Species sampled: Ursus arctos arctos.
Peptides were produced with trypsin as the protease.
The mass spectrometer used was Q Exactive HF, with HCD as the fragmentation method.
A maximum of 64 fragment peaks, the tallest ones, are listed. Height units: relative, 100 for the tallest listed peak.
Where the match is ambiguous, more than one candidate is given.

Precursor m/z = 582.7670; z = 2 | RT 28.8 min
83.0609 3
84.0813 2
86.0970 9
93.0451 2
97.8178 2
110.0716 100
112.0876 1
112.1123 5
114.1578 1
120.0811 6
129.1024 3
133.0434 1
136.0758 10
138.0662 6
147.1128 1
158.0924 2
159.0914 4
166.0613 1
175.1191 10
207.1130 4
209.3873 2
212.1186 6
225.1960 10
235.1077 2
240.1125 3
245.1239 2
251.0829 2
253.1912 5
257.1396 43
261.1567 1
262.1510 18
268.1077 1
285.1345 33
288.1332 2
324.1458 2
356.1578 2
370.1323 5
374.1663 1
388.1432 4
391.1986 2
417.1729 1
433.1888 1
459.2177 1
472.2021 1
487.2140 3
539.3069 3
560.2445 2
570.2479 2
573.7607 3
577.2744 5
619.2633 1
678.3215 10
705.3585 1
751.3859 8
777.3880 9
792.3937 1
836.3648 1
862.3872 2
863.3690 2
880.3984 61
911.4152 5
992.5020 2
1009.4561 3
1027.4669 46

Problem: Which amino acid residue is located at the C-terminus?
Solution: It is arginine (R).

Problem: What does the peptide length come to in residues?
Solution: 9 residues.

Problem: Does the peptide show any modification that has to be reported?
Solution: Modifications to report: none.

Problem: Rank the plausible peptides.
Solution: HFCVTWESR, probability 99%

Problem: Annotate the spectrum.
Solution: 110.0716 = Imm-H, 112.0876 = Imm-R-NH3, 120.0811 = Imm-F, 158.0924 = y(1)-NH3, 159.0914 = Imm-W, 175.1191 = y(1), 235.1077 = b(4)-H2O++, 245.1239 = y(2)-NH3, 251.0829 = FC internal, 257.1396 = a(2), 262.1510 = y(2), 285.1345 = b(2), 288.1332 = TW internal, 370.1323 = b(3)-H2O, 374.1663 = y(3)-NH3, 388.1432 = b(3), 459.2177 = a(4), 487.2140 = b(4), 560.2445 = y(4)-NH3, 570.2479 = b(5)-H2O, 573.7607 = p-H2O++, 577.2744 = y(4), 678.3215 = y(5), 777.3880 = y(6), 862.3872 = y(7)-H2O, 863.3690 = y(7)-NH3, 880.3984 = y(7), 1009.4561 = y(8)-H2O, 1027.4669 = y(8)